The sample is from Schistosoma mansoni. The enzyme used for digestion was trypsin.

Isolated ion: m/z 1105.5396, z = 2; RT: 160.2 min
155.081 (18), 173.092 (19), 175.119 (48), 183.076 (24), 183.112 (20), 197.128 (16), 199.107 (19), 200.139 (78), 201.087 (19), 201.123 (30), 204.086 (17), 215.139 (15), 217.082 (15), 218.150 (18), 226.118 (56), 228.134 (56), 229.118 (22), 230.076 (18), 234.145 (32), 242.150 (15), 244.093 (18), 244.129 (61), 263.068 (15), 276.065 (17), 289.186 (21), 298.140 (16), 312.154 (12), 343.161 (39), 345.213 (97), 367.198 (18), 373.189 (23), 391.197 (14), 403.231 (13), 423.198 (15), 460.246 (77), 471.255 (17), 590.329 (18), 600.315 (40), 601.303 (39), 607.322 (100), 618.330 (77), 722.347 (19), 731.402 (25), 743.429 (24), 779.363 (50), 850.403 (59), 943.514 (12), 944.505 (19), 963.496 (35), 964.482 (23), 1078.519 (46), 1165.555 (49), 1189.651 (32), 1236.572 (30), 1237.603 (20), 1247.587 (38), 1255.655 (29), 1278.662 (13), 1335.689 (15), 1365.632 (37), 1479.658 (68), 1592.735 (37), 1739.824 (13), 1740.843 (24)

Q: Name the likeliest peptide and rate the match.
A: NIDKFINEASDLAGDFGNAAK - 99%

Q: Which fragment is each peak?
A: internal EA-CO 173.092 | internal EA-H2O 183.076 | a2 200.139 | internal EA 201.087 | y2-NH3 201.123 | y2 218.150 | b2 228.134 | internal ID 229.118 | internal LAG 242.150 | internal NE 244.093 | internal DK 244.129 | y3 289.186 | b3 343.161 | internal DKF 391.197 | y4 403.231 | y5 460.246 | b4 471.255 | a5 590.329 | b5-H2O 600.315 | b5-NH3 601.303 | y6 607.322 | b5 618.330 | y7 722.347 | b6 731.402 | y8 779.363 | y9 850.403 | y10 963.496 | y11 1078.519 | y12 1165.555 | y13 1236.572 | b11 1247.587 | y14 1365.632 | y15 1479.658 | y16 1592.735 | y17 1739.824

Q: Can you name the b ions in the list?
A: b2, b3, b4, b5, b6 and b11.

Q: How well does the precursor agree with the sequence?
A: Calculated m/z: 1105.5398; error: -0.2 ppm.

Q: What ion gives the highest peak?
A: The m/z 607.322 peak is y6, meaning the last 6 residues (FGNAAK), charge 1+.